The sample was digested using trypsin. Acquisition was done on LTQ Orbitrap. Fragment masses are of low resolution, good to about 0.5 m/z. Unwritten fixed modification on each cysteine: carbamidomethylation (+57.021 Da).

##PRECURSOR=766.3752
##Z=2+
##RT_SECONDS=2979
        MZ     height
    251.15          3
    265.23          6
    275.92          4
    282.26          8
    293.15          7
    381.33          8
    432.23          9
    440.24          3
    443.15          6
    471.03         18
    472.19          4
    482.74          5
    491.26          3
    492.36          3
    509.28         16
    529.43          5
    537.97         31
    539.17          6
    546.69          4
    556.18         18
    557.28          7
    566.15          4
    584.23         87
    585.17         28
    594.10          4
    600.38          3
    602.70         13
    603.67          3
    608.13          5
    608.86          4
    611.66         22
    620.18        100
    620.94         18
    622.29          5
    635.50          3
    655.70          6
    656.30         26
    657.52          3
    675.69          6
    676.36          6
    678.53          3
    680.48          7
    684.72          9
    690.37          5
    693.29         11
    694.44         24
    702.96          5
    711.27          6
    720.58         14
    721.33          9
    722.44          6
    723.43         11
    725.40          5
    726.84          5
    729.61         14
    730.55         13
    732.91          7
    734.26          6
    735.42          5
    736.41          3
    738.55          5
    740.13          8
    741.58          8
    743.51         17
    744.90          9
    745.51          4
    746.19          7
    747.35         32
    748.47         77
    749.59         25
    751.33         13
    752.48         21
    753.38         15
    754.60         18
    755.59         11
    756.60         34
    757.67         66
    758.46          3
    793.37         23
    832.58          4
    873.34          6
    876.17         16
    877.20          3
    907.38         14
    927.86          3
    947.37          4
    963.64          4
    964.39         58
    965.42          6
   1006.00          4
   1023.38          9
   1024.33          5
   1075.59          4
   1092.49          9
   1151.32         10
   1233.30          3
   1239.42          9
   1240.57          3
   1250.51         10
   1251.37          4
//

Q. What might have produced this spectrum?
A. YEFQGNHFQVTR[Label:13C(6)]
Estimated confidence: 99%

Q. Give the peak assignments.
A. 509.28 y4+, 656.30 y5+ +F, 793.37 y6+ +H, 907.38 y7+ +N, 964.39 y8+ +G, 1092.49 y9+ +Q, 546.69 y9++, 1239.42 y10+ +F, 620.18 y10++, 684.72 y11++ +E, 293.15 b2+ +YE, 440.24 b3+ +F, 876.17 b7+, 1023.38 b8+ +F, 1151.32 b9+ +Q, 1250.51 b10+ +V, 491.26 y4-H2O+, 947.37 y8-NH3+, 608.13 b5-NH3+, 711.27 a6+, 757.67 prec-H2O++, 877.20 b7+ M+1, 965.42 y8+ M+1, 1024.33 b8+ M+1, 1240.57 y10+ M+1, 1251.37 b10+ M+1